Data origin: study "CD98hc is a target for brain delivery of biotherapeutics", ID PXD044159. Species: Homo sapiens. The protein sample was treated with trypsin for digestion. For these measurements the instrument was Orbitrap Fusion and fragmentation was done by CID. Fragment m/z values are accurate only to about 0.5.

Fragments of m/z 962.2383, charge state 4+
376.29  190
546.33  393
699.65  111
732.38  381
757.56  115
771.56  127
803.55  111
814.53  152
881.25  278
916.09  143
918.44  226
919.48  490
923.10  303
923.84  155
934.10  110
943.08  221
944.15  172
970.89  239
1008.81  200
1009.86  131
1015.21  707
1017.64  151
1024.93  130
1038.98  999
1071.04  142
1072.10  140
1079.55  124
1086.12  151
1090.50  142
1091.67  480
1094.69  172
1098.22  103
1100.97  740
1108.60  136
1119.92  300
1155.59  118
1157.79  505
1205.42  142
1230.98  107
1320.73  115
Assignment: [+229.1629]-NLSQILSDREEIAHNM[+15.9949]QSTLDDATDAWGIK[+229.1629]
Probability: 99%
Also possible: none close
Modifications: a TMT 6/10/11-plex tag on the N-terminus, oxidation on M16 and a TMT 6/10/11-plex tag on K30
Molecular formula: C158[13C]8H267N43[15N]2O57S
Precursor mass error: -1.7 ppm
Source protein: Stomatin (STOM, P27105)
Protein positions: 159-188
Neutral mass: 3844.924 Da
Stretches of unproven order: N1-D8, R9-E10, E11-I12, A13-M16, Q17-S18, T19-L20
Identified fragments: y1 (376.29), y3 (546.33), b16^3+ (699.65), y4 (732.38), b18^3+ (771.56), y5 (803.55), b12^2+ (814.53), b21^3+ (881.25), y22^3+ (916.09), y6 (918.44), b22^3+ (919.48), b23^3+ (943.08), b25^3+ (1015.21), b26^3+ (1038.98), y8 (1090.50), b27^3+ or y18-H2O^2+ (1100.97), b28^3+ (1119.92), b29^3+ or y19-H2O^2+ (1157.79), y20^2+ (1230.98), y10 (1320.73)